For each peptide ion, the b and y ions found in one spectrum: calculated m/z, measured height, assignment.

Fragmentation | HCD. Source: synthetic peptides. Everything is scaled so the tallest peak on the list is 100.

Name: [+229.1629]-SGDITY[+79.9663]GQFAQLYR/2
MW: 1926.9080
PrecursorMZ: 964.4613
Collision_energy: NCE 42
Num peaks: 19
175.119 42 y1
317.202 16 b1
338.182 12 y2
374.224 7 b2
451.266 10 y3
489.251 100 b3
579.325 8 y4
602.335 20 b4
650.362 9 y5
703.382 22 b5
797.430 5 y6
925.489 3 y7
946.412 5 b6
982.510 8 y8
1003.434 7 b7
1131.492 15 b8
1278.561 3 b9
1349.598 3 b10
1439.672 6 y11

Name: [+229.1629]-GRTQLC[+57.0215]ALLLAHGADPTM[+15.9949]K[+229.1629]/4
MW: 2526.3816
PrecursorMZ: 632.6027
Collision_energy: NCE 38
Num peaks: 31
312.683 2 y3++
361.209 16 y4++
376.276 17 y1
393.245 1 b5++
418.723 2 y5++
473.261 3 b6++
508.779 11 b7++
521.971 14 b12+++
523.311 8 y2
540.978 34 b13+++
544.340 2 b3
564.657 12 b14+++
565.321 59 b8++
603.000 81 b15+++
621.863 100 b9++
624.359 7 y3
635.351 2 b16+++
678.405 74 b10++
713.924 75 b11++
721.412 28 y4
756.426 1 y12++
782.453 2 b12++
810.964 2 b13++
836.439 4 y5
903.996 6 b15++
907.476 1 y6
964.497 5 y7
1016.551 1 b7
1129.635 3 b8
1242.719 3 b9
1426.840 1 b11

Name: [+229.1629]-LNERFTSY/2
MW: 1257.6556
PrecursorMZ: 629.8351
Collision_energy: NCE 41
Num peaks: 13
182.081 60 y1
269.113 46 y2
343.254 72 b1
371.724 58 b4++
445.258 5 b5++
457.297 91 b2
495.782 11 b6++
539.298 21 b7++
586.340 100 b3
673.330 44 y5
742.441 4 b4
802.373 11 y6
916.416 26 y7

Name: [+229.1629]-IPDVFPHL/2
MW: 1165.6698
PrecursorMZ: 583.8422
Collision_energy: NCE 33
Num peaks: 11
269.161 25 y2
343.254 37 b1
366.214 72 y3
513.282 4 y4
518.295 23 b7++
555.334 42 b3
612.350 7 y5
654.402 53 b4
801.471 100 b5
824.430 9 y7
898.524 2 b6

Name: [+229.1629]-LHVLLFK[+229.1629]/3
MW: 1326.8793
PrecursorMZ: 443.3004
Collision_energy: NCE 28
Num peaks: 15
240.660 24 b2++
262.176 4 y2++
290.194 71 b3++
318.718 3 y3++
343.254 6 b1
346.736 58 b4++
376.276 34 y1
403.279 15 b5++
480.313 86 b2
523.344 100 y2
579.382 49 b3
636.428 73 y3
692.466 18 b4
749.512 21 y4
805.550 3 b5

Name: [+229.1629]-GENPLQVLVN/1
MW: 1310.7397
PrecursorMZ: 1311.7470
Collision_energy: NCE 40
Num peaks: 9
232.129 1 y2
287.192 17 b1
416.234 50 b2
530.277 100 b3
627.330 47 b4
740.414 38 b5
868.473 47 b6
967.541 9 b7
1080.625 2 b8

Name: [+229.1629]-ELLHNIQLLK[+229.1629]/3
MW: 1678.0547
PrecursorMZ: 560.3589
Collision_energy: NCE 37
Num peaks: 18
359.213 4 b1
361.724 57 b4++
376.276 35 y1
418.745 100 b5++
472.297 15 b2
475.287 23 b6++
489.360 40 y2
539.316 16 b7++
547.848 1 y7++
585.381 54 b3
595.858 3 b8++
602.444 33 y3
722.440 12 b4
730.502 31 y4
836.483 5 b5
843.586 11 y5
949.567 2 b6
957.629 4 y6

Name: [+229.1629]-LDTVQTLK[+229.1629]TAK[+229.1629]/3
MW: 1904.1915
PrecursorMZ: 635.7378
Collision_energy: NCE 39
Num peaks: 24
343.254 41 b1
376.276 48 y1
447.313 34 y2
453.313 24 y4++
458.281 100 b2
509.855 24 y5++
548.361 69 y3
559.329 41 b3
560.379 31 y6++
624.408 34 y7++
658.397 34 b4
673.942 17 y8++
679.426 41 b8++
724.466 59 y9++
729.950 17 b9++
765.469 14 b10++
781.980 41 y10++
786.456 28 b5
887.504 14 b6
905.618 17 y4
1000.588 7 b7
1018.703 7 y5
1119.750 7 y6
1247.809 3 y7

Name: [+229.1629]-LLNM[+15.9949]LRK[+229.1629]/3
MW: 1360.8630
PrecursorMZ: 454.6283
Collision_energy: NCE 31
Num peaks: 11
266.692 5 y2++
323.234 26 y3++
343.254 31 b1
376.276 71 y1
396.752 2 y4++
456.338 28 b2
493.805 6 b6++
510.315 9 y6++
570.381 100 b3
717.417 10 b4
830.501 2 b5

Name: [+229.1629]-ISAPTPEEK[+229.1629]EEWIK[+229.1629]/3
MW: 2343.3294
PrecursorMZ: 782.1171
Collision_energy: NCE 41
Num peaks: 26
343.254 79 b1
376.276 100 y1
430.286 99 b2
489.360 35 y2
501.323 78 b3
598.376 7 b4
645.895 21 y6++
675.439 34 y3
699.424 26 b5
706.414 7 b9++
710.416 14 y7++
770.935 8 b10++
804.482 21 y4
823.464 52 y9++
835.456 22 b11++
873.988 3 y10++
922.514 33 y11++
925.519 9 b7
928.496 9 b12++
933.524 17 y5
958.032 7 y12++
985.038 4 b13++
1001.549 15 y13++
1054.562 8 b8
1290.782 3 y6
1645.920 9 y9

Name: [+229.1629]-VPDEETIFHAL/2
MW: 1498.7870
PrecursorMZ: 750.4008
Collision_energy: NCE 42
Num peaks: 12
132.102 3 y1
203.139 2 y2
329.239 100 b1
340.198 25 y3
426.291 2 b2
487.266 3 y4
541.318 36 b3
670.361 26 b4
799.404 37 b5
900.451 56 b6
1013.535 19 b7
1160.604 7 b8

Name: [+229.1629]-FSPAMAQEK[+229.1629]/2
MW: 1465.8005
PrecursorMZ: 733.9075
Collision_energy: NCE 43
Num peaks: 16
376.276 67 y1
377.239 100 b1
464.271 74 b2
505.318 33 y2
561.323 3 b3
632.361 50 b4
633.377 30 y3
704.414 28 y4
763.401 30 b5
834.438 14 b6
835.455 18 y5
906.492 4 y6
962.497 7 b7
1003.544 19 y7
1090.576 7 y8
1091.539 6 b8

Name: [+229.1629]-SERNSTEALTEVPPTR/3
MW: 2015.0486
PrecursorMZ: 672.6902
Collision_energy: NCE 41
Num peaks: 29
175.119 100 y1
235.640 6 y4++
301.677 6 b3++
317.202 7 b1
358.698 4 b4++
373.219 12 y3
402.214 4 b5++
446.245 9 b2
456.761 4 y8++
470.272 57 y4
517.259 37 b7++
552.778 31 b8++
569.341 24 y5
602.346 4 b3
609.320 18 b9++
650.841 18 y12++
659.844 17 b10++
698.383 11 y6
724.365 31 b11++
773.899 5 b12++
799.431 24 y7
803.421 4 b5
850.434 9 y15++
912.515 11 y8
921.476 8 b15++
983.552 9 y9
1033.511 8 b7
1104.548 6 b8
1447.723 6 b11